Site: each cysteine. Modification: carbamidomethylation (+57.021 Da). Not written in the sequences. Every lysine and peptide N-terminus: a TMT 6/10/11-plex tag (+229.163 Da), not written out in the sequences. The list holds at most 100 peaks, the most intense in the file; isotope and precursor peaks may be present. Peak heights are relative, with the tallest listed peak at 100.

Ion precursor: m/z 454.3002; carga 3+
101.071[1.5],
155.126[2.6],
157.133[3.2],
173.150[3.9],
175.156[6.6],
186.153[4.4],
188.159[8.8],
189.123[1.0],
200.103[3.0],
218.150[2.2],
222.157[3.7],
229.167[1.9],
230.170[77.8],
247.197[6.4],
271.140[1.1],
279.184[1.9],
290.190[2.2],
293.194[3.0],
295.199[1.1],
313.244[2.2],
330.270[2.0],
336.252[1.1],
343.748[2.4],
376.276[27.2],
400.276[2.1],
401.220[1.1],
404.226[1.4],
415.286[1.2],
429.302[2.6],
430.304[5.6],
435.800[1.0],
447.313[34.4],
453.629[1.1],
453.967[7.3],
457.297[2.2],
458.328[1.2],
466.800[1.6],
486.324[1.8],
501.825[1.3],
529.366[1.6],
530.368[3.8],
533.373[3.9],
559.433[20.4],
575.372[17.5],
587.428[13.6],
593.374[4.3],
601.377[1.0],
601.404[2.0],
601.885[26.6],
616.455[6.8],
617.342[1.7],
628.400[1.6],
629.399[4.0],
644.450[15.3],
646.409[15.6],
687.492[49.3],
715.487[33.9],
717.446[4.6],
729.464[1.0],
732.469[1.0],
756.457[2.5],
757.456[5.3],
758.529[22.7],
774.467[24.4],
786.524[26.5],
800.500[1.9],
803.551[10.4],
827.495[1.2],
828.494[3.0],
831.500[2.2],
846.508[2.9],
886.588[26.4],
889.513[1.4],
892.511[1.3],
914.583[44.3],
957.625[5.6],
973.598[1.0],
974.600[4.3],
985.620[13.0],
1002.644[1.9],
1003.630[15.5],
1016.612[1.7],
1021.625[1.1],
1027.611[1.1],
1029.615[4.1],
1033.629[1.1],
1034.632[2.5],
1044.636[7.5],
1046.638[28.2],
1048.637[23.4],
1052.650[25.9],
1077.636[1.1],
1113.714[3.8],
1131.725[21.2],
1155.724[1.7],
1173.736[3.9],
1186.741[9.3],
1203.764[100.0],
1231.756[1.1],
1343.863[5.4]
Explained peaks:
* 376.276 = y1
* 447.313 = y2
* 575.372 = y3
* 646.409 = y4
* 717.446 = y5
* 774.467 = y6
* 587.428 = b1
* 644.450 = b2
* 715.487 = b3
* 786.524 = b4
* 914.583 = b5
* 985.620 = b6
* 429.302 = y2-H2O
* 628.400 = y4-H2O
* 559.433 = a1
* 616.455 = a2
* 687.492 = a3
* 758.529 = a4
* 886.588 = a5
* 957.625 = a6
* 200.103 = internal-GAA
* 271.140 = internal-AAQ
* 101.071 = imm(Q)
* 230.170 = intact tag
Candidate: KGAAQAK
Reliability: 0.99
PTMs: only the fixed ones
Theoretical neutral mass: 1359.8807 Da
Precursor mass error: -1.4 ppm
Share of listed intensity explained: 53%
From protein: Nucleolin (Ncl, P09405)

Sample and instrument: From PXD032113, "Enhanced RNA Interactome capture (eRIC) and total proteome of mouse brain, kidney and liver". This sample is of Mus musculus origin. Organ cryosections UV-crosslinked (254 nm) or not, lysed, poly(A) RNPs captured on LNA2.T beads and RNase-eluted; SP3 digestion, TMT10plex labelling, high-pH fractionation; nano-LC C18 on Orbitrap Fusion Lumos, positive DDA. Sample conditions: strain: C57BL/6J; genotype: wild type. The protein sample was treated with trypsin for digestion. Data were collected on Orbitrap Fusion Lumos.